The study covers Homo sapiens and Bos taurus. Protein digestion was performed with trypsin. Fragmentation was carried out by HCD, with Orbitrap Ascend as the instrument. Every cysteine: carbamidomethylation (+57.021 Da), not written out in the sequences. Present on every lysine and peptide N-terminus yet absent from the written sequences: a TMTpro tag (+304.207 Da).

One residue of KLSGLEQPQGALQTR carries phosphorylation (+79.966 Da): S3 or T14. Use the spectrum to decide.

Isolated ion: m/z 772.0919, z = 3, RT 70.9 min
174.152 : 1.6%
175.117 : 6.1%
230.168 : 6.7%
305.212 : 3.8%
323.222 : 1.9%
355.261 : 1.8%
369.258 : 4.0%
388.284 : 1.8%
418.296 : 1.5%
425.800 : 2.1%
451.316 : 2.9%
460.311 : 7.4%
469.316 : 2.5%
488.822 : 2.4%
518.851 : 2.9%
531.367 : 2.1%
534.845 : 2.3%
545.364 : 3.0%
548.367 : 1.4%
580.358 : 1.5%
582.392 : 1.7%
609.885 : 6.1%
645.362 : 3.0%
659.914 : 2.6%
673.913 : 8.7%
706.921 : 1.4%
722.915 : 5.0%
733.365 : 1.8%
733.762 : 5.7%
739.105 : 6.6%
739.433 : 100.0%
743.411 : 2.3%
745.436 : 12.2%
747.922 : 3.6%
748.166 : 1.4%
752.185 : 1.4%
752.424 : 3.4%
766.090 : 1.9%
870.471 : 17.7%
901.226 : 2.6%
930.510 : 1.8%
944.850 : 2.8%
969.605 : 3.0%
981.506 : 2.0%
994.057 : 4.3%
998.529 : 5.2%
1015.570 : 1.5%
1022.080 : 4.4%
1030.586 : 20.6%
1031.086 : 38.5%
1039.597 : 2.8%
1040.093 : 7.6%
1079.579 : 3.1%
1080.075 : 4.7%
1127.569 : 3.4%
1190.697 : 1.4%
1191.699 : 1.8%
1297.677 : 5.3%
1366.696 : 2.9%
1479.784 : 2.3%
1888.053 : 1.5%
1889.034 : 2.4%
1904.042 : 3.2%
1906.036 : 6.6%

The modification resides on S3; written in full, KLS[Phospho]GLEQPQGALQTR. S3 fits y8 at 870.471, y9 at 998.529 and y12 at 1297.677; the alternative, T14, fails to.

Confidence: 0.99
Ion assignments:
175.117: y1
305.212: intact tag
369.258: b1^2
425.800: b2^2
460.311: b3-H3PO4^2
488.822: b4-H3PO4^2
545.364: b5-H3PO4^2
609.885: b6-H3PO4^2
645.362: y6
673.913: b7-H3PO4^2
739.433: precursor-H3PO4^3
766.090: precursor-H2O^3
870.471: y8
981.506: y9-NH3
998.529: y9
1127.569: y10
1297.677: y12
1366.696: y13-H3PO4
1479.784: y14-H3PO4